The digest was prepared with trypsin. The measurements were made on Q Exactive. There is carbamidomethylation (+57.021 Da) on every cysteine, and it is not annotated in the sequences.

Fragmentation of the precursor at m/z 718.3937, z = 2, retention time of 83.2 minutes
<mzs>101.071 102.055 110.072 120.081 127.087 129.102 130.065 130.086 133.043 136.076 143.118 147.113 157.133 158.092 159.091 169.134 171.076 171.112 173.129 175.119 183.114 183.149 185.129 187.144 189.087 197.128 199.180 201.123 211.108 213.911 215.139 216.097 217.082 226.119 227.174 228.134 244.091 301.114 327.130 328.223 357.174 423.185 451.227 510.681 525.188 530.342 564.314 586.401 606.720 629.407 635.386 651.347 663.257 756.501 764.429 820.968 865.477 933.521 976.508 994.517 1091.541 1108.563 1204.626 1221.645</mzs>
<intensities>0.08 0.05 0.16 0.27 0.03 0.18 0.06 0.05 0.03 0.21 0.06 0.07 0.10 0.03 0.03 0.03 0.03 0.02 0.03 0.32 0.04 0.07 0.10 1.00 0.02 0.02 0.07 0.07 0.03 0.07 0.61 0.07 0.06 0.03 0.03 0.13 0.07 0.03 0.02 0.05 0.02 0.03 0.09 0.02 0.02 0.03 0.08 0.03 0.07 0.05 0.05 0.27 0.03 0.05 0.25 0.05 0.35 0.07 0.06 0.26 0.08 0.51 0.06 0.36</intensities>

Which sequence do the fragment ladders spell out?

At charge 2+, a precursor m/z of 718.3937 gives a neutral mass of 1434.773 Da.

The y ions, taken from the C-terminus, build up from water plus a proton (19.018):
y1 175.119: +156.101 = R
y3 451.227: +276.108 = a gap that could be E + F
y4 564.314: +113.087 = L/I
y5 651.347: +87.033 = S
y6 764.429: +113.082 = L/I
y7 865.477: +101.048 = T
y8 994.517: +129.040 = E
y9 1108.563: +114.046 = N
y10 1221.645: +113.082 = L/I
Step from the final y ion to the whole peptide (MH+): 214.14 = a gap that could be L/I + T

b ions, from the N-terminus, starting at a proton (1.007):
b2 215.139: +214.132 = a gap that could be L/I + T
b3 328.223: +113.084 = L/I

The steps fix <gap 214.132>LNETLSL<gap 276.108>R, where a mass stands for residues that they leave open. L = Leu or Ile.

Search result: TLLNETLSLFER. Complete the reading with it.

The gap of 214.132 is TL, calculated 214.132.
The gap of 276.108 is FE, calculated 276.111.
Peptide mass: 1434.772 Da (calculated).

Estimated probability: 0.99
Fragment assignments: 187.144 a2; 215.139 b2; 1108.563 y9; 1221.645 y10; 865.477 y7; 175.119 y1; 651.347 y5; 120.081 imm(F); 994.517 y8; 764.429 y6; 228.134 internal LN; 451.227 y3; 564.314 y4; 1091.541 y9-NH3; 216.097 internal NE-CO; 201.123 internal LS; 244.091 internal NE; 199.180 internal LL-CO; 1204.626 y10-NH3; 976.508 y8-H2O; 328.223 b3; 102.055 imm(E); 183.114 internal LS-H2O; 158.092 y1-NH3; 227.174 internal LL; 173.129 internal LS-CO; 197.128 b2-H2O; 357.174 internal LNE